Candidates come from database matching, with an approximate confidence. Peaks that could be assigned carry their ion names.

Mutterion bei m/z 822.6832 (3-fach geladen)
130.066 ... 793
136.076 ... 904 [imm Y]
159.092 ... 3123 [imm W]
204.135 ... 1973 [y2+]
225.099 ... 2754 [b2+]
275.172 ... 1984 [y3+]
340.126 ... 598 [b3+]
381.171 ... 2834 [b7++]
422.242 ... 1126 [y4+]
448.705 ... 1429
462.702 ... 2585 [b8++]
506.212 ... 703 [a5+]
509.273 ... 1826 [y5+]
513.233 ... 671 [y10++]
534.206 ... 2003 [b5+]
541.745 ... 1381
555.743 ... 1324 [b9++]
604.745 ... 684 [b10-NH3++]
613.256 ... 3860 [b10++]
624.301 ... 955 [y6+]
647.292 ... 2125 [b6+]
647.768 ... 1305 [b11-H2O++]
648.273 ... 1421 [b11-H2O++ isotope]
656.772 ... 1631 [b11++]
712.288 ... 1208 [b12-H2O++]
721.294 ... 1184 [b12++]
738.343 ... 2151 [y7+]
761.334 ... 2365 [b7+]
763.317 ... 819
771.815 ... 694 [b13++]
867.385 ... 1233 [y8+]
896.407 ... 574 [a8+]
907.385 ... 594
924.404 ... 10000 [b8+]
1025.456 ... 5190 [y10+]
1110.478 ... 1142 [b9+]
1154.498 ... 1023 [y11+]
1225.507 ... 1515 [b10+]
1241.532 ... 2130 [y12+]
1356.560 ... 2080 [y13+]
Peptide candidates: {"SHDGHINYWDSETGENDSFAGK": "near certain, 99%"}
Mods: none
Calculated monoisotopic mass: 2465.0156 Da
Precursor mass error: +4.9 ppm
Intensity explained: 93%
Protein match: WD repeat-containing protein 1 (WDR1, O75083)
Residues: 341-362
Organism: Homo sapiens
Measured neutral mass: 2465.028 Da

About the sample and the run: Sample origin: Homo sapiens. The technique used to fragment the peptides was HCD.